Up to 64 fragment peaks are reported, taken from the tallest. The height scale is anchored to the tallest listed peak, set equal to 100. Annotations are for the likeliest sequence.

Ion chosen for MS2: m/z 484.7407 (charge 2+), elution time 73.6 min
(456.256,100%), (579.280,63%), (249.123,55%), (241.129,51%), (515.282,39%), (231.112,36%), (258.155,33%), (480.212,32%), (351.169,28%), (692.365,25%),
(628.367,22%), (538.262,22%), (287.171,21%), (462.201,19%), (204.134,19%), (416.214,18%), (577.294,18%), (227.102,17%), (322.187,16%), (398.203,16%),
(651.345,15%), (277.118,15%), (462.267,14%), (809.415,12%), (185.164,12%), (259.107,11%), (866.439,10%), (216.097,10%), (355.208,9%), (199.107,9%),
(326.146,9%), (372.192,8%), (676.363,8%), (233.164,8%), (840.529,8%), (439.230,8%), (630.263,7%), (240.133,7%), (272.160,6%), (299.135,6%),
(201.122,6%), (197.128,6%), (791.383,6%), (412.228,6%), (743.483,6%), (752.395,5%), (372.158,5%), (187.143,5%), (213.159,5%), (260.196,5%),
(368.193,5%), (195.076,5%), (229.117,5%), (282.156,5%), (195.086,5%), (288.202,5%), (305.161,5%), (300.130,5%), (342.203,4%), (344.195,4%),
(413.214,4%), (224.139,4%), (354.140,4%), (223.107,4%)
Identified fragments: 204.134 = y2 +GK, 351.169 = y3 +M(ox), 480.212 = y4 +E, 579.280 = y5 +V, 692.365 = y6 +I, 277.118 = b2 +EF, 287.171 = y3-CH4SO, 416.214 = y4-CH4SO, 462.201 = y4-H2O, 515.282 = y5-CH4SO, 628.367 = y6-CH4SO, 259.107 = b2-H2O, 372.192 = b3-H2O, 249.123 = a2, 342.203 = internal-IVE
Sequence: EFIVEM(ox)GK, very strong, 99%
Calculated monoisotopic mass: 967.4685 Da
Mass error: -1.7 ppm
Explained intensity: 40%
Cleavages seen: 5 of 7
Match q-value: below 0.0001
From protein: Deoxyhypusine synthase-like protein (CT0011, Q8KGF7)
Protein positions: 163-170
Protein's organism: Chlorobaculum tepidum
Measured neutral mass: 967.467 Da

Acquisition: Derived from Chlorobaculum tepidum TLS. Sample conditions: material: whole cell lysate; time: 20 hours post incubation. Digest: trypsin. The spectra were recorded with HCD fragmentation.